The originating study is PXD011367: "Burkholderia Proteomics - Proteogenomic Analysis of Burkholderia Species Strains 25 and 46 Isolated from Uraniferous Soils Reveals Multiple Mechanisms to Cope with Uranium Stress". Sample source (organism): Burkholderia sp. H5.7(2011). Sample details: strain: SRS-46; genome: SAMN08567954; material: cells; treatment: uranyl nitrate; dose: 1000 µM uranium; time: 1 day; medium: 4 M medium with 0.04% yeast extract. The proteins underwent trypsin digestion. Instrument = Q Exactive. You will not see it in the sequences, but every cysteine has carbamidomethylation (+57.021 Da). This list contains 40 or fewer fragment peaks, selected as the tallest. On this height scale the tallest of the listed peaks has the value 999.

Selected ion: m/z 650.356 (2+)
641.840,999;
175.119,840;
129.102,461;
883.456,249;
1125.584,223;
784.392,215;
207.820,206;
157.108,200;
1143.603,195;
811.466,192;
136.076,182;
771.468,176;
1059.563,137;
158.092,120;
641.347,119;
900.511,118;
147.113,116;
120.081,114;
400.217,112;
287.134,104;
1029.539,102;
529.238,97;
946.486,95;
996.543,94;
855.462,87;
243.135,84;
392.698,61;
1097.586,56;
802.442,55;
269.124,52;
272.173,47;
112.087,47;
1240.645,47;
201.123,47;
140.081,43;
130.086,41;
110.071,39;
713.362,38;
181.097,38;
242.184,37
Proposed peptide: RNEELAAVLER
Estimated confidence: very strong
Runners-up: none close
Elemental formula: C54H94N18O19
Theoretical neutral mass: 1298.6943 Da
Bonds covered: 9 of 10
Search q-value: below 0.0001
Order not shown by the fragments: L5-A6
Peak labels:
ion	m/z
parent-NH3++	641.840
y1	175.119
b8	883.456
b10	1125.584
b7	784.392
y1-H2O	157.108
y10	1143.603
y7	771.468
y1-NH3	158.092
parent-H2O++	641.347
y8	900.511
y3-NH3	400.217
y2-NH3	287.134
y9	1029.539
b4	529.238
b9	996.543
a8	855.462
EL internal	243.135
b7++	392.698
a10	1097.586
R-NH3 immonium	112.087
b6	713.362